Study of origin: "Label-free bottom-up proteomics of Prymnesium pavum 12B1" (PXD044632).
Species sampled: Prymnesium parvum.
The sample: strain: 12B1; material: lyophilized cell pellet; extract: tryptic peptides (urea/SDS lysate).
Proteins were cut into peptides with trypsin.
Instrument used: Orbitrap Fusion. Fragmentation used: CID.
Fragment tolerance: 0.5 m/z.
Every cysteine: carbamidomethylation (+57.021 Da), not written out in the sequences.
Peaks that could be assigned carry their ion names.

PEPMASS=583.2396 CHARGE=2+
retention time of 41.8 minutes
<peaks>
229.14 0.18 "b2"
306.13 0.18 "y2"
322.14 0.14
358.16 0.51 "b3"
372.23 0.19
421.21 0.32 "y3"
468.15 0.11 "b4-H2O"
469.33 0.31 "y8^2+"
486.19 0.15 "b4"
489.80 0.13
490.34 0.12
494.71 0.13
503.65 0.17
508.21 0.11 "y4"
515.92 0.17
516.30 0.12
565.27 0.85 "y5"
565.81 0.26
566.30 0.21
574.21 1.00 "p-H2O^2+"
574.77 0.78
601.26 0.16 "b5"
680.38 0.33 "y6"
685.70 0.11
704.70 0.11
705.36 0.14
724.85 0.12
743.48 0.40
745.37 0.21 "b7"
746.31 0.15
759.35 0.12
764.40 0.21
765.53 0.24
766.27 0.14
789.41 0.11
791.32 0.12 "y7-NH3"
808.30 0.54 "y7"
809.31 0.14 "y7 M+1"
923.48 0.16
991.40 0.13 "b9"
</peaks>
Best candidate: [Formyl]-TVEQDGSDMR
Est. probability: 90%
Could also be: -
Modified residues: formylation on the N-terminus; Formula: C44H72N14O21S; Calculated monoisotopic mass: 1164.4717 Da; Intensity explained: 55%; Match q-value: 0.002; Protein match: methionine adenosyltransferase (AB1Y20_005107, A0AB34J5M7); Protein positions: 224-233; Taxon: Prymnesium parvum; Order not shown by the fragments: T1-V2